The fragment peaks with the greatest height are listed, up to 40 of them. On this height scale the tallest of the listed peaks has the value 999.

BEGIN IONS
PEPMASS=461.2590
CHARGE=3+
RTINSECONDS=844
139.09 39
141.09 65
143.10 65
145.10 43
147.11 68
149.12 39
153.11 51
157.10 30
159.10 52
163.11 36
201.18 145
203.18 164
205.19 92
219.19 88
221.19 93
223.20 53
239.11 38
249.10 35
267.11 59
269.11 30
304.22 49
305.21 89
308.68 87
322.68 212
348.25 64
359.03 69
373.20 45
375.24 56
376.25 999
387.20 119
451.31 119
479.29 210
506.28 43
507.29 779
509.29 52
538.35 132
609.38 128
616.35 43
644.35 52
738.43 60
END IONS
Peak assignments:
mz,ion
451.31,y1
538.35,y2
609.38,y3
738.43,y4
376.25,b1
507.29,b2
644.35,b3
322.68,b3²⁺
387.20,b4²⁺
348.25,a1
479.29,a2
616.35,a3
239.11,internal-HE-CO
249.10,internal-HE-H2O
267.11,internal-HE
269.11,internal-MH
305.21,tag ion
ID: [iTRAQ8plex]-AMHEASK[iTRAQ8plex]
Match confidence: confident, 99%
PTMs: an iTRAQ 8-plex tag on the N-terminus and an iTRAQ 8-plex tag on K7 | Formula: C45[13C]14H100N16[15N]2O17S | Precursor mass error: -6.7 ppm | Explained intensity: 68% | Bonds covered: 6 of 6 | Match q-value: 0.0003 | Observed mass: 1380.755 Da

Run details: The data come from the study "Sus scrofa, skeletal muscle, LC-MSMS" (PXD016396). The sample under study is from Sus scrofa domesticus. Experimental condition: run type: fraction series; strain: Duroc x Landrace x Large White crossbred; material: longissimus dorsi skeletal muscle; multiplexed diets: control (1.31% lysine), lysine deficiency (0.83% lysine), lysine rescue, pooled reference; fraction: 8. The protein sample was treated with trypsin for digestion. Recorded with HCD fragmentation (instrument: Orbitrap Fusion).